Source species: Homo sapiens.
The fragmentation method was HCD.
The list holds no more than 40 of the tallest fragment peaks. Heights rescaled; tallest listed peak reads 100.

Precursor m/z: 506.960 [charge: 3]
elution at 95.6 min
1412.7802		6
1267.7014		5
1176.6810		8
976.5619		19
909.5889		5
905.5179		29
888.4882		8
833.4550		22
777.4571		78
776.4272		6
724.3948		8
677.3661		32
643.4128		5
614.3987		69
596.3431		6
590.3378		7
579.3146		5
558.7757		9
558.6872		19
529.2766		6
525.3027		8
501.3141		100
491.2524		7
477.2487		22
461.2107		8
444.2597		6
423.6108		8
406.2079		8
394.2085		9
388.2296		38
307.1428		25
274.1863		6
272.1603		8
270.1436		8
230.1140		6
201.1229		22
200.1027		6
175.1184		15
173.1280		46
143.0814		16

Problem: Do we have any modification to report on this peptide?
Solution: None to report.

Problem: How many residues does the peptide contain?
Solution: Peptide length = 14 residues.

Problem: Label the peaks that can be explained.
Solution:
143.0814	b2
173.1280	int(SI-CO)
175.1184	y1
200.1027	int(AQ)
201.1229	int(SI)
230.1140	b3
272.1603	int(ASI)
274.1863	y2
388.2296	y3
501.3141	y4
525.3027	b6-H2O
596.3431	b7-H2O
614.3987	y5
724.3948	b8-H2O
777.4571	y6
888.4882	y7-NH3
905.5179	y7
976.5619	y8
1176.6810	y10

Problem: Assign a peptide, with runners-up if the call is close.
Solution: AASISLAQYLINVR
Probability: 99%

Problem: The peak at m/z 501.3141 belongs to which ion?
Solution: Ion y4 is the peak at m/z 501.3141: the last 4 residues (INVR), charge 1+.

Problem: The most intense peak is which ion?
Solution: The ion at m/z 501.3141 is y4, corresponding to the last 4 residues (INVR), charge 1+.

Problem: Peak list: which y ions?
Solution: y1, y2, y3, y4, y5, y6, y7, y8 and y10.